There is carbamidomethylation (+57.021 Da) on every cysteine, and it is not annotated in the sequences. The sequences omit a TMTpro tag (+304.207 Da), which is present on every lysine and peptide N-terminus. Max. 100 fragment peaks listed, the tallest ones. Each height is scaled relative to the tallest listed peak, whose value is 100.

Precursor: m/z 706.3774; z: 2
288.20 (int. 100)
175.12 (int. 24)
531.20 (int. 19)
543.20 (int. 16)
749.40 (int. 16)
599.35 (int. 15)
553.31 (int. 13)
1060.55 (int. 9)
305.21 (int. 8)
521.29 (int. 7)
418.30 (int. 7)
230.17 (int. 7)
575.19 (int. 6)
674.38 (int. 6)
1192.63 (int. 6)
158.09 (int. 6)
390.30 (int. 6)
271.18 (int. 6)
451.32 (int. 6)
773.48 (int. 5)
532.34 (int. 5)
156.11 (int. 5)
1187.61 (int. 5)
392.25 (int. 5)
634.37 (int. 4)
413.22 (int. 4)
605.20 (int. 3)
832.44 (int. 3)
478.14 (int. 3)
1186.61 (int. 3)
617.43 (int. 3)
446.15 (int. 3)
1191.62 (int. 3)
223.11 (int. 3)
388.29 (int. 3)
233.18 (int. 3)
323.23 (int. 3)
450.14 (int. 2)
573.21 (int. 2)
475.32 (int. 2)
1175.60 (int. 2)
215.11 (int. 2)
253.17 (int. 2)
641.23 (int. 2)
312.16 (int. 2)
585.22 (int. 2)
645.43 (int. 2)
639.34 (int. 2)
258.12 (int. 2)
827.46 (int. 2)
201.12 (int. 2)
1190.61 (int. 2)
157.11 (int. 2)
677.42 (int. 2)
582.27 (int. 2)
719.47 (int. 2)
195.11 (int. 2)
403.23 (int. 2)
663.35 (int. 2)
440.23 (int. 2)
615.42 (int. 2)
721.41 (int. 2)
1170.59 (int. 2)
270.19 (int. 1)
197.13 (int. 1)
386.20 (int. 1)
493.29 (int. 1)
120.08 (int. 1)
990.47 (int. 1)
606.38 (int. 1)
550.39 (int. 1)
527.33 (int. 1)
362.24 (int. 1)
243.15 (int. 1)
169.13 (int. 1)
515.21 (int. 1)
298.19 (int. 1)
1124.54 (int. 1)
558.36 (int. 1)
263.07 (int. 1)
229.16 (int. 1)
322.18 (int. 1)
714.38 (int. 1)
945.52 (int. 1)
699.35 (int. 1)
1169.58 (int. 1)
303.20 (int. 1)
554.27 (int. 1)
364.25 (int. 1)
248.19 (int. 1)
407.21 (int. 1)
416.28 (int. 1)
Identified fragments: 175.12 = y1; 288.20 = y2; 403.23 = y3; 663.35 = y5; 392.25 = b1; 521.29 = b2; 634.37 = b3; 749.40 = b4; 1124.54 = b7; 157.11 = y1-H2O; 158.09 = y1-NH3; 270.19 = y2-H2O; 271.18 = y2-NH3; 386.20 = y3-NH3; 599.35 = y5-CH4SO; 714.38 = y6-CH4SO; 827.46 = y7-CH4SO; 832.44 = b5-CH4SO; 945.52 = b6-CH4SO; 1060.55 = b7-CH4SO; 364.25 = a1; 493.29 = a2; 606.38 = a3; 721.41 = a4; 674.38 = precursor-CH4SO++; 263.07 = internal-DM[+15.9949]; 305.21 = tag ion
Candidates, best first:
#1 SELDM[+15.9949]LDIR [confident, 99%]
PTMs: oxidation on M5
Molecular formula: C53[13C]7H103N13[15N]2O21S
Mass error: +3.8 ppm
Explained intensity: 53%
Bonds covered: 7 of 8
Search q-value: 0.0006
Observed mass: 1410.740 Da
Order taken from the database: M5-L6

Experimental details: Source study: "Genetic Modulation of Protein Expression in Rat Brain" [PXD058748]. Source species: Rattus norvegicus. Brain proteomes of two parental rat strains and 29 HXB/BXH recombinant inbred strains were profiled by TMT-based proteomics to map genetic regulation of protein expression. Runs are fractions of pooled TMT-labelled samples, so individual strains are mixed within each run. The sample: material: whole brain. Digest: trypsin. Instrument: Orbitrap Fusion; fragmentation: HCD.